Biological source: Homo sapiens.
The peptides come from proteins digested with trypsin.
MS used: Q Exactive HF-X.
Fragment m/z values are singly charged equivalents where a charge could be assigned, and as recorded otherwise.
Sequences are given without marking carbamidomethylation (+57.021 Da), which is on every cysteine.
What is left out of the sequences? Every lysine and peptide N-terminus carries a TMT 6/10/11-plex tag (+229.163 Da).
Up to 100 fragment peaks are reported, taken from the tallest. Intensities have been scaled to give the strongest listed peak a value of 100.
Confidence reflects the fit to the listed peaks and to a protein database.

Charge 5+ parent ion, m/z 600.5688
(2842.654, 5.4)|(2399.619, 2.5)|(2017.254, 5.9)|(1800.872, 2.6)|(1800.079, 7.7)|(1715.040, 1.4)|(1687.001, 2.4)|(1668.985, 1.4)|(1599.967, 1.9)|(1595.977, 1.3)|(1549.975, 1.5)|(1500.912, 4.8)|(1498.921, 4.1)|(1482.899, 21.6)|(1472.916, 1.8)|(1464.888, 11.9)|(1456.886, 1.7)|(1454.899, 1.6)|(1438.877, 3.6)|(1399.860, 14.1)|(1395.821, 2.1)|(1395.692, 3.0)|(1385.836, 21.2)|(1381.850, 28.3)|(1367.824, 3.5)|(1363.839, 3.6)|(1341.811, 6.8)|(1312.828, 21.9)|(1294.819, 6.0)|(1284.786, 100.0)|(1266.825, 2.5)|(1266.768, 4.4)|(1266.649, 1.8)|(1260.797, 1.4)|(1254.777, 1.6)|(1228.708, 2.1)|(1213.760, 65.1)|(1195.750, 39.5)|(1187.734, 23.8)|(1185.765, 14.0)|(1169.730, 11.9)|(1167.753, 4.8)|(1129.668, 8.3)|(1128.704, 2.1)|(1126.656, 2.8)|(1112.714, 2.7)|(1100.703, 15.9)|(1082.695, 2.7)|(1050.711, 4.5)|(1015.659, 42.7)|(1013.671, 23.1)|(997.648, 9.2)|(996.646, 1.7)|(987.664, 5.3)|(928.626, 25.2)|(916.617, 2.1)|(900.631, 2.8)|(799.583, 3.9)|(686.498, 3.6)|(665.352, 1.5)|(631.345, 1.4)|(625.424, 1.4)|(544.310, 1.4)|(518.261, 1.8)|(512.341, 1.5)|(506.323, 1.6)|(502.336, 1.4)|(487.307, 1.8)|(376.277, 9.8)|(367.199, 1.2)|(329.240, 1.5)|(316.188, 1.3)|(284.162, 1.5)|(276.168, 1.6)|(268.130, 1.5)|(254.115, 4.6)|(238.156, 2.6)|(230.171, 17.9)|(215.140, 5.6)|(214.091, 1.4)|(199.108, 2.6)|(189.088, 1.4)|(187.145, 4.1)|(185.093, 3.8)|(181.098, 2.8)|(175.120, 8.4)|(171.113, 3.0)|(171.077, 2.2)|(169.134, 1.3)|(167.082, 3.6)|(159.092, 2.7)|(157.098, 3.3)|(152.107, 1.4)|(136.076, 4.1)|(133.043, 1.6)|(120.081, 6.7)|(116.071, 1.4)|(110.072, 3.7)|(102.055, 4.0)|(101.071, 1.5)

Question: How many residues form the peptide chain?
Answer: Its length is 22 residues.

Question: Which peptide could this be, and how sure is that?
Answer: VKLESPTVSTLTPSSPGKLLTR - very strong, 99%

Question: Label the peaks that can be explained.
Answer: 175.12 [y1], 276.17 [y2], 502.34 [y4], 916.62 [y6], 1013.67 [y7], 1100.70 [y8], 1187.73 [y9], 1284.79 [y10], 1385.84 [y11], 1498.92 [y12], 1599.97 [y13], 1687.00 [y14], 329.24 [b1], 686.50 [b2], 799.58 [b3], 928.63 [b4], 1015.66 [b5], 1112.71 [b6], 1213.76 [b7], 1312.83 [b8], 1399.86 [b9], 1500.91 [b10], 1715.04 [b12], 996.65 [y7-NH3], 1082.70 [y8-H2O], 1169.73 [y9-H2O], 1266.77 [y10-H2O], 1367.82 [y11-H2O], 1668.99 [y14-H2O], 997.65 [b5-H2O], 1195.75 [b7-H2O], 1294.82 [b8-H2O], 1381.85 [b9-H2O], 1482.90 [b10-H2O], 1595.98 [b11-H2O], 900.63 [a4], 987.66 [a5], 1185.77 [a7], 1472.92 [a10], 157.10 [internal SP-CO], 167.08 [internal SP-H2O], 171.08 [internal ST-H2O], 171.11 [internal PT-CO], 181.10 [internal PT-H2O], 185.09 [internal SP], 187.15 [internal TL-CO], 189.09 [internal ST], 199.11 [internal PT], 215.14 [internal TL], 316.19 [internal TLT], 512.34 [internal PGK], 625.42 [internal PGKL], 102.06 [imm. E], 230.17 [whole tag]

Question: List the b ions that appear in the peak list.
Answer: b1, b2, b3, b4, b5, b6, b7, b8, b9, b10 and b12.

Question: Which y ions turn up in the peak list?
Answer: y1, y2, y4, y6, y7, y8, y9, y10, y11, y12, y13 and y14.

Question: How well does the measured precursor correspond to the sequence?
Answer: A theoretical m/z of 600.5682 puts the error at +1.0 ppm.